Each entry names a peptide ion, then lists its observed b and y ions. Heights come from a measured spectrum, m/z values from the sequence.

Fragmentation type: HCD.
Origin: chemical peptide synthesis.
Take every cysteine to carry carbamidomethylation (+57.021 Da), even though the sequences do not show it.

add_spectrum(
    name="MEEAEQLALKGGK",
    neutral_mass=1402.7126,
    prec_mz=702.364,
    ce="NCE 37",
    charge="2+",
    productMz=[261.090,261.156,389.251,573.372,390.133,502.335,686.456,1014.594,943.557,814.515,1143.637,147.113,204.134,461.170,590.213,1272.679,507.801,636.843,718.271,831.355],
    relInt=[1000,810,690,620,490,440,430,270,250,230,210,170,140,130,60,60,50,30,30,30],
    ann=["b2","y3","y4","y6","b3","y5","y7","y10","y9","y8","y11","y1","y2","b4","b5","y12","y10++","y12++","b6","b7"]
)

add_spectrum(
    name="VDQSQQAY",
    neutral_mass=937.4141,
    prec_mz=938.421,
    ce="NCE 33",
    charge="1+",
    productMz=[343.161,430.193,558.252,686.310,182.081,215.103,757.348,253.118,381.177],
    relInt=[1000,550,470,410,310,310,280,260,230],
    ann=["b3","b4","b5","b6","y1","b2","b7","y2","y3"]
)

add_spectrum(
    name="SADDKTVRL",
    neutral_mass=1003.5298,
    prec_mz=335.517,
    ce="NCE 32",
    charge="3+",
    productMz=[488.319,387.271,616.414,159.076,366.224,731.441,132.102,288.203,308.711,423.738,459.256,846.468],
    relInt=[1000,290,230,220,120,120,100,90,90,80,30,30],
    ann=["y4","y3","y5","b2","y6++","y6","y1","y2","y5++","y7++","y8++","y7"]
)

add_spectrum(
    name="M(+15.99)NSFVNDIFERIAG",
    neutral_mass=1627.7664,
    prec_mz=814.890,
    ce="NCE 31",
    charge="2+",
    productMz=[1034.526,262.086,1133.595,692.373,1280.663,349.118,805.457,1367.695,920.484,416.262,545.304,496.186,685.314,595.254,741.856,1481.738,824.324,147.076,777.375,1482.705,937.408,260.160],
    relInt=[1000,910,650,570,460,420,390,320,270,230,220,190,190,100,50,50,40,30,30,30,20,10],
    ann=["y9","b2","y10","y6","y11","b3","y7","y12","y8","y4","y5","b4","b11++","b5","b12++","y13","b7","y2","b13++","b12","b8","y3"]
)

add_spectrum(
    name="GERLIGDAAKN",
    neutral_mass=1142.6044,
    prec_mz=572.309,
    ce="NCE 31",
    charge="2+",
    productMz=[883.463,741.389,812.426,261.156,403.230,569.341,133.061,506.283,1011.558,332.193,575.278,343.172,406.717,456.257,479.277,187.071,442.235,626.362,801.446],
    relInt=[1000,370,260,230,100,80,70,60,60,50,40,30,30,30,30,20,20,20,20],
    ann=["b9","b7","b8","y2","y4","b5","y1","b10++","b10","y3","y6","b3","b8++","b4","y9++","b2","b9++","b6","y8"]
)

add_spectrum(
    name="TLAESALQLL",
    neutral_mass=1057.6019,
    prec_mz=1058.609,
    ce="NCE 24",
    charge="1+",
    productMz=[927.515,814.430,686.372,573.288,486.329,644.398,844.477,373.245,415.219,502.251,773.440],
    relInt=[1000,750,480,330,60,60,60,50,40,40,40],
    ann=["b9","b8","b7","b6","y4","y6","y8","y3","b4","b5","y7"]
)

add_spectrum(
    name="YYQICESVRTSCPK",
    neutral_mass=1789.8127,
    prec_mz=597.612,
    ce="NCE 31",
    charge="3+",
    productMz=[732.850,668.821,612.279,814.382,244.166,1223.551,327.134,1063.520,934.477,532.264,455.193,147.113,467.742,592.276,748.377,404.196,1336.635,491.228,847.445,374.692],
    relInt=[1000,960,690,390,290,170,140,100,90,80,70,60,50,50,50,40,40,20,20,10],
    ann=["y12++","y11++","y10++","y13++","y2","y10","b2","y9","y8","y9++","b3","y1","y8++","y5","y6","y3","y11","y4","y7","y6++"]
)

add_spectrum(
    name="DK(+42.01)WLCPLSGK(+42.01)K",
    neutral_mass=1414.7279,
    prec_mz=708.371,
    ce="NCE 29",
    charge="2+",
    productMz=[286.140,831.439,671.409,1130.603,472.219,944.523,461.272,585.303,374.240,147.113,565.805,745.334,317.218,416.223,574.356,650.858],
    relInt=[1000,850,790,770,650,640,170,170,120,80,60,60,40,30,30,20],
    ann=["b2","y7","y6","y9","b3","y8","y4","b4","y3","y1","y9++","b5","y2","y7++","y5","y10++"]
)